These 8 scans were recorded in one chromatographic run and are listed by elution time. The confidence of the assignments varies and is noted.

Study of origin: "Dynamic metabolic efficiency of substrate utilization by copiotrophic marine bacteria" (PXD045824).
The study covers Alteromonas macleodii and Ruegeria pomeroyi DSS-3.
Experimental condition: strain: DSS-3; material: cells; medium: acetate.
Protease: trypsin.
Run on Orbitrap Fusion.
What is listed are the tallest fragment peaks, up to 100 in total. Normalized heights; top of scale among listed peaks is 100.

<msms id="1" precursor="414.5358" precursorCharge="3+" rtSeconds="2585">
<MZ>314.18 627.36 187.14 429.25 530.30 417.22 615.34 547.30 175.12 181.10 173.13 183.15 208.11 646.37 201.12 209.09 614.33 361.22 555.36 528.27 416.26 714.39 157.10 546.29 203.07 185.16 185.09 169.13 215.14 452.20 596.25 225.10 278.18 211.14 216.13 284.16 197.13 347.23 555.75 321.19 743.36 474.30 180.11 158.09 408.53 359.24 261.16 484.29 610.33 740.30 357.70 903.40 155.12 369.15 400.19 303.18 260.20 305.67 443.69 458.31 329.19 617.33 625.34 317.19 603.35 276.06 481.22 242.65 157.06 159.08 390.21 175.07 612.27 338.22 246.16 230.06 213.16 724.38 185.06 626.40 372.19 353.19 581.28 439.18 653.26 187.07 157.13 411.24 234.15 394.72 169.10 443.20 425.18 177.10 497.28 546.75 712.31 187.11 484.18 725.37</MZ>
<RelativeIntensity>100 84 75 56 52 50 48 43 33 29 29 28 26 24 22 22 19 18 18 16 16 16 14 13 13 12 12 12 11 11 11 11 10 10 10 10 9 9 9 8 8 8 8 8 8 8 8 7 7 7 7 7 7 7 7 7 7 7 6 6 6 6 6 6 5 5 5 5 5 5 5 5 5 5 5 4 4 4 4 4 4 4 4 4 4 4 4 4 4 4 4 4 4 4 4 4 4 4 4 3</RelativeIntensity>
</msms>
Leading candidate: QPLC[Carbamidomethyl]DGSHSKL
How sure: very likely
Molecular formula: C51H84N16O18S
Matched intensity: 13%
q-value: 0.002
Protein match: Iron-binding zinc finger CDGSH type domain-containing protein (SPO0943, Q5LUV9)
Protein positions: 70-80
Order not fixed by the main ion series: Q1-L3, D5-S7
Fragment annotation:
mz,ion
260.20,y2
347.23,y3
484.29,y4
242.65,y4^2+
743.36,y7
372.19,y7^2+
903.40,y8
555.75,b10^2+
610.33,y6-18
305.67,y6-18^2+
443.20,y8-18^2+
443.69,y8-17^2+
208.11,b2-18
209.09,b2-17
321.19,b3-18
481.22,b4-18
596.25,b5-18
740.30,b7-18
439.18,b8-18^2+
546.75,b10-18^2+
408.53,prec-18^3+

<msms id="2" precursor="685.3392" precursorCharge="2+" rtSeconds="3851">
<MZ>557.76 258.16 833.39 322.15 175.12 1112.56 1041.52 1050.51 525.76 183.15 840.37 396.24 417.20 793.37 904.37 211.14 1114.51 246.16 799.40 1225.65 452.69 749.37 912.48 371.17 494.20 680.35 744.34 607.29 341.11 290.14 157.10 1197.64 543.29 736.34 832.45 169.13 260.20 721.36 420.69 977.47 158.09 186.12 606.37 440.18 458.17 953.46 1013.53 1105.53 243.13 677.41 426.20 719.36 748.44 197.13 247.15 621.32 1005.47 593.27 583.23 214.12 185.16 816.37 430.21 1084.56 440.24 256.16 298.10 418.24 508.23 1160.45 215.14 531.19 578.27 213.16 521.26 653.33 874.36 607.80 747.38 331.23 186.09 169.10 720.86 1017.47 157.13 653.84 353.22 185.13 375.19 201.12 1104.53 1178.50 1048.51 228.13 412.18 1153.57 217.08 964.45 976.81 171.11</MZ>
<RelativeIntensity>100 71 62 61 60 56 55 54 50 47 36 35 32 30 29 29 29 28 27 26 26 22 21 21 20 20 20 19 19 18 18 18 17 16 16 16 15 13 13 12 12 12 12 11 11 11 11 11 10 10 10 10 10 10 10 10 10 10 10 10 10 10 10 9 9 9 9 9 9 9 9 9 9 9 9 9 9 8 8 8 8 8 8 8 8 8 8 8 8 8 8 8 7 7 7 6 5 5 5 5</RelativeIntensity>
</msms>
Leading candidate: VGVPIC[Carbamidomethyl]HLGDM[Oxidation]R
How sure: near certain
Molecular formula: C57H96N18O17S2
Matched intensity: 41%
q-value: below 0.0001
Protein match: Methylmalonyl-CoA mutase (SPO0368, Q5LXF8)
Protein positions: 76-87
Order not fixed by the main ion series: V1-G2, G9-D10
Fragment annotation:
mz,ion
175.12,y1
322.15,y2
494.20,y4
607.29,y5
744.34,y6
904.37,y7
452.69,y7^2+
1017.47,y8
1114.51,y9
557.76,y9^2+
157.10,b2
256.16,b3
353.22,b4
1048.51,b10
158.09,y1-17
258.16,y2-64
430.21,y4-64
543.29,y5-64
680.35,y6-64
840.37,y7-64
420.69,y7-64^2+
953.46,y8-64
1050.51,y9-64
525.76,y9-64^2+
371.17,int(PIC[Carbamidomethyl])
508.23,int(PIC[Carbamidomethyl]H)
621.32,int(PIC[Carbamidomethyl]HL)

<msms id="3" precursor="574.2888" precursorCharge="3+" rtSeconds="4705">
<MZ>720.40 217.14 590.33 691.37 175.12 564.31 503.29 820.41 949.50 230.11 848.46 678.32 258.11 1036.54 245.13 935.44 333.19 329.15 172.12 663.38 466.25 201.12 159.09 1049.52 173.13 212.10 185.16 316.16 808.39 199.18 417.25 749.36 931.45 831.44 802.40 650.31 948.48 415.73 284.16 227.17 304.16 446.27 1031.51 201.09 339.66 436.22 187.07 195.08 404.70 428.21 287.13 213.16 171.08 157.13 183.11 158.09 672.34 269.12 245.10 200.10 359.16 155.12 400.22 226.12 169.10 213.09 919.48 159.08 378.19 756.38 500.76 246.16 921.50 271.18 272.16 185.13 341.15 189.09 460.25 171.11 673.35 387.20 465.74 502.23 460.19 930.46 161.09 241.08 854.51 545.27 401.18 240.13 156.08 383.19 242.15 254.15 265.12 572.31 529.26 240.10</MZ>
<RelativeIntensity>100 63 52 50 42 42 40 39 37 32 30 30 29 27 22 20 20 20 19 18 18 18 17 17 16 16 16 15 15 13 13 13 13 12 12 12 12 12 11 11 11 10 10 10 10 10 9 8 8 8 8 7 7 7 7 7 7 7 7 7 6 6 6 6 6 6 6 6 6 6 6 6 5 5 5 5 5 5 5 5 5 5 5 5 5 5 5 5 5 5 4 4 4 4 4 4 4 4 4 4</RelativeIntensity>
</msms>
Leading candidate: MLAGEAVTQETSGLSAR
How sure: near certain
Molecular formula: C70H121N21O27S
Matched intensity: 39%
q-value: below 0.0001
Protein match: Flavin-dependent thymidylate synthase (thyX, Q5LTY7)
Protein positions: 275-291
Order not fixed by the main ion series: M1-L2, G4-E5, A6-V7
Fragment annotation:
mz,ion
175.12,y1
246.16,y2
333.19,y3
446.27,y4
503.29,y5
590.33,y6
691.37,y7
820.41,y8
948.48,y9
1049.52,y10
245.13,b2
316.16,b3
502.23,b5
672.34,b7
158.09,y1-17
572.31,y6-18
802.40,y8-18
930.46,y9-18
931.45,y9-17
465.74,y9-18^2+
1031.51,y10-18
217.14,a2
240.10,int(AGE-18)
242.15,int(LAG)
254.15,int(AVT-18)
258.11,int(AGE)
272.16,int(AVT)
329.15,int(AGEA)
341.15,int(TQE-18)
359.16,int(TQE)
400.22,int(AVTQ)

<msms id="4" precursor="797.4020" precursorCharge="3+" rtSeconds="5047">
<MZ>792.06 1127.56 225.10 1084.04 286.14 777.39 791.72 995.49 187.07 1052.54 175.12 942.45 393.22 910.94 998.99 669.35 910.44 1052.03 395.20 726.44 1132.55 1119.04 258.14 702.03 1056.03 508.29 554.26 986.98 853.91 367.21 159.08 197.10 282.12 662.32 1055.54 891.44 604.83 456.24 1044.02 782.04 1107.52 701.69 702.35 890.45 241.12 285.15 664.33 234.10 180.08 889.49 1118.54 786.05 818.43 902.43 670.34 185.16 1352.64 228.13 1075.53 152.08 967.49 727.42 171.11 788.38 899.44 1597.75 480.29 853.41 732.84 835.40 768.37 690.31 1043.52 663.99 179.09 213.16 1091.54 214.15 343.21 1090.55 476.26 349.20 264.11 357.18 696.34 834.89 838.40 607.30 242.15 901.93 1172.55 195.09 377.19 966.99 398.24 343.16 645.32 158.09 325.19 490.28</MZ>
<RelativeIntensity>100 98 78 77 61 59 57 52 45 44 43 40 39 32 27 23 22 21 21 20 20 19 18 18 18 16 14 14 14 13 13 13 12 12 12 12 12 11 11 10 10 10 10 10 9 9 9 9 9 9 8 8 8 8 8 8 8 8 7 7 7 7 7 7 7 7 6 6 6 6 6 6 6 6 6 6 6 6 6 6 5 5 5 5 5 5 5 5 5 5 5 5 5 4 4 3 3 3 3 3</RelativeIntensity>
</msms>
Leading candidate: no peptide assigned

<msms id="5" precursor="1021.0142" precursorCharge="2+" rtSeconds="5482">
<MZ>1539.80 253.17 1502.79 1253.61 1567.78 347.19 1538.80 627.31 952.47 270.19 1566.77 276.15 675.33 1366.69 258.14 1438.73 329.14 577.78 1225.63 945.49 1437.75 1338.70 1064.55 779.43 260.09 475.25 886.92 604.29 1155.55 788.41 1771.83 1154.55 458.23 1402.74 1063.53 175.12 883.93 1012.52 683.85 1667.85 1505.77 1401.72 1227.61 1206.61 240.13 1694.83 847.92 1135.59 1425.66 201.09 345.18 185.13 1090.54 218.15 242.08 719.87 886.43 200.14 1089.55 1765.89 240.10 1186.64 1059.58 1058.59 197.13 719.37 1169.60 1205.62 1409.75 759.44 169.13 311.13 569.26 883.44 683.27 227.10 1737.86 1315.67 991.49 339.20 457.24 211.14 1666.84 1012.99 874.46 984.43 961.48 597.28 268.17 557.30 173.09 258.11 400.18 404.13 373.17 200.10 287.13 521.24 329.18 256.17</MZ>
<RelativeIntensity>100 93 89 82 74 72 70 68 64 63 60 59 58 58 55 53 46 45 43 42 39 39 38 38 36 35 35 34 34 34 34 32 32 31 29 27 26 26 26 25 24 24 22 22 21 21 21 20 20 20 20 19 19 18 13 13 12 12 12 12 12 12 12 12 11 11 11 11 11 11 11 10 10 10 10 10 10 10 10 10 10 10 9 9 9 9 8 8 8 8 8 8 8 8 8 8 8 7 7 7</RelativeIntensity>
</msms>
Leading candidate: LRPPGQMGDMAVIAEQAEK
How sure: near certain
Molecular formula: C86H145N25O28S2
Matched intensity: 56%
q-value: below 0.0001
Protein match: HIT family protein (SPO1386, Q5LTM7)
Protein positions: 114-132
Order not fixed by the main ion series: L1-R2, P3-D9, M10-A11, E18-K19
Fragment annotation:
mz,ion
276.15,y2
347.19,y3
475.25,y4
604.29,y5
675.33,y6
788.41,y7
1089.55,y10
1771.83,y17
886.43,y17^2+
270.19,b2
952.47,b9
1154.55,b11
577.78,b11^2+
1253.61,b12
627.31,b12^2+
1366.69,b13
683.85,b13^2+
1437.75,b14
719.37,b14^2+
1566.77,b15
1694.83,b16
847.92,b16^2+
1765.89,b17
883.44,b17^2+
258.14,y2-18
329.18,y3-18
457.24,y4-18
458.23,y4-17
253.17,b2-17
569.26,b11-17^2+
1338.70,a13
1409.75,a14
1666.84,a16
1737.86,a17
1012.52,prec-17^2+
173.09,int(AE-28)
185.13,int(IA)
200.10,int(QA)
201.09,int(AE)
240.10,int(EQ-18)
258.11,int(EQ)
311.13,int(AEQ-18)
329.14,int(AEQ)
400.18,int(AEQA)
1155.55,b11 isotope
1567.78,b15 isotope

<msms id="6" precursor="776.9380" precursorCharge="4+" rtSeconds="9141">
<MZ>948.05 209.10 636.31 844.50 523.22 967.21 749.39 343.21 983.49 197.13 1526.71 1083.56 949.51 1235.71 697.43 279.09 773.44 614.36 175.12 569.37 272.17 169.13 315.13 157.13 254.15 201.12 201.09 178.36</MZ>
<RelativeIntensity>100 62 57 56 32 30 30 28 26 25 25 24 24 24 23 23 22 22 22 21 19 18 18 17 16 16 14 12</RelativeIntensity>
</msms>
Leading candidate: AHDAQLIAYVKPVLEAAGVADKFQILAPR
How sure: very likely
Molecular formula: C143H230N38O39
Matched intensity: 68%
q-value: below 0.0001
Protein match: Isocitrate dehydrogenase [NADP] (icd, Q5LKR6)
Protein positions: 493-521
Order not fixed by the main ion series: A1-H2, D3-Q5, A8-Y9, V10-K11, P12-K22
Fragment annotation:
mz,ion
175.12,y1
272.17,y2
343.21,y3
569.37,y5
697.43,y6
844.50,y7
948.05,y18^2+
209.10,b2
523.22,b5
636.31,b6
749.39,b7
983.49,b9
169.13,int(PV-28)
197.13,int(PV)
201.09,int(EA)
315.13,int(DAQ)

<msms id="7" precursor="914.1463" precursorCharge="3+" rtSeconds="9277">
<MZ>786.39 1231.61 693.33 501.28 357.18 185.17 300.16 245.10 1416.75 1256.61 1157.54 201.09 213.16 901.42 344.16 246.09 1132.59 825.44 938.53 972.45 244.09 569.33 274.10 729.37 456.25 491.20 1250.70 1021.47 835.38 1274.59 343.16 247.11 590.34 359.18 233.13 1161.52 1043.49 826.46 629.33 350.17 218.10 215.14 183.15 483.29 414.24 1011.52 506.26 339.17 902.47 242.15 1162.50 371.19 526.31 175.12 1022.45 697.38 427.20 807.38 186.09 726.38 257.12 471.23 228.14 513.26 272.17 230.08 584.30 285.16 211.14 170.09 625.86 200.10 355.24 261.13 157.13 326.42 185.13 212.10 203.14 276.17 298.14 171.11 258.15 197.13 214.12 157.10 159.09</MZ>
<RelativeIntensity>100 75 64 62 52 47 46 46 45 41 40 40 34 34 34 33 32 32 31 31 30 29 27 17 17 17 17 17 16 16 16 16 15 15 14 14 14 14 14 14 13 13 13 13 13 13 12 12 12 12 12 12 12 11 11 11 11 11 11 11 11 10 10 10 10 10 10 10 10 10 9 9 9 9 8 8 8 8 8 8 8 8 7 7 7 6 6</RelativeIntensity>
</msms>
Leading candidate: VIDGALGAQLLQAIVDNLENPM[Oxidation]VM[Oxidation]LA
How sure: very likely
Molecular formula: C119H202N30O39S2
Matched intensity: 19%
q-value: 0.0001
Protein match: Acetyltransferase component of pyruvate dehydrogenase complex (pdhC, Q5LR87)
Protein positions: 412-437
Order not fixed by the main ion series: V1-I2, D3-A5, G7-A8, L11-A13, I14-E19, P21-V23, L25-A26
Fragment annotation:
mz,ion
203.14,y2
350.17,y3
693.33,y6
807.38,y7
213.16,b2
456.25,b5
569.33,b6
697.38,b8
825.44,b9
938.53,b10
1250.70,b13
185.13,y2-18
629.33,y6-64
185.17,a2

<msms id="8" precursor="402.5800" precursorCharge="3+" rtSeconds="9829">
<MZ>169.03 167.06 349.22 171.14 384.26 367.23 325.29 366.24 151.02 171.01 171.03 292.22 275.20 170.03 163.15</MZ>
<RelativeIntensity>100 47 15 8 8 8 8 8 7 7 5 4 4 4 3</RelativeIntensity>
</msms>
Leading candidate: VIKVKYDGGVK
How sure: toss-up
Fragment annotation:
mz,ion
366.24,b6^2+